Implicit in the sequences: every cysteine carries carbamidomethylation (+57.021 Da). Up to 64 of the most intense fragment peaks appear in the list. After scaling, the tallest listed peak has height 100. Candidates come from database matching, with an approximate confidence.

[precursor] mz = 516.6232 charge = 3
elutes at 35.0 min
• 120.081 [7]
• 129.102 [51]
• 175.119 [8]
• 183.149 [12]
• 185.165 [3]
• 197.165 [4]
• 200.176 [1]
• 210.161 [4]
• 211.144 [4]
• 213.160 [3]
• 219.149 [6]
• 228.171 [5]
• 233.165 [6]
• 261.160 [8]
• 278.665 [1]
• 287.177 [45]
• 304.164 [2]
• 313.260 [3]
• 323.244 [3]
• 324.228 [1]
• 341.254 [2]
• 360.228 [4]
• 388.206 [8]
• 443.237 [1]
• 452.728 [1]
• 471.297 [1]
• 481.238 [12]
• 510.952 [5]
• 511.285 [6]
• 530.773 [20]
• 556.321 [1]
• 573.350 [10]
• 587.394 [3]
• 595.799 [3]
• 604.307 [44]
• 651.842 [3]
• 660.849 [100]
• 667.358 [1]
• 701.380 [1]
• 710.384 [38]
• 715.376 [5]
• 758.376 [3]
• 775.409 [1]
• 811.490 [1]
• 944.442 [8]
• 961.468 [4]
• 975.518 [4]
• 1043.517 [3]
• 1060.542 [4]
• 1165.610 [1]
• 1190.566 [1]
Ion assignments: 175.119 = y1+, 304.164 = y2+, 573.350 = y4+, 287.177 = y4++, 775.409 = y6+, 388.206 = y6++, 452.728 = y7++, 961.468 = y8+, 481.238 = y8++, 1060.542 = y9+, 530.773 = y9++, 604.307 = y10++, 660.849 = y11++, 710.384 = y12++, 228.171 = b2+, 341.254 = b3+, 587.394 = b5+, 975.518 = b9+, 443.237 = y3-NH3+, 556.321 = y4-NH3+, 278.665 = y4-NH3++, 758.376 = y6-NH3+, 944.442 = y8-NH3+, 1043.517 = y9-NH3+, 595.799 = y10-NH3++, 651.842 = y11-H2O++, 701.380 = y12-H2O++, 210.161 = b2-H2O+, 211.144 = b2-NH3+, 323.244 = b3-H2O+, 324.228 = b3-NH3+, 471.297 = b4-NH3+, 200.176 = a2+, 313.260 = a3+, 510.952 = parent-NH3+++, 185.165 = int. VL-CO, 213.160 = int. VL, 233.165 = int. LF-CO, 261.160 = int. LF, 360.228 = int. VLF, 120.081 = immonium F, 511.285 = parent-NH3+++ M+1
Potential peptides:
- KVLFVGESDIRER, 0.99
Precursor error: +0.7 ppm
Explained intensity: 83%
Backbone bonds with an ion: 10 of 12
Protein: HCLS1-binding protein 3 (HS1BP3, Q53T59)
Protein positions: 96-108
Organism: Homo sapiens

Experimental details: The biological source of the sample is Homo sapiens. Digestion protease: trypsin. Precursors were fragmented using HCD.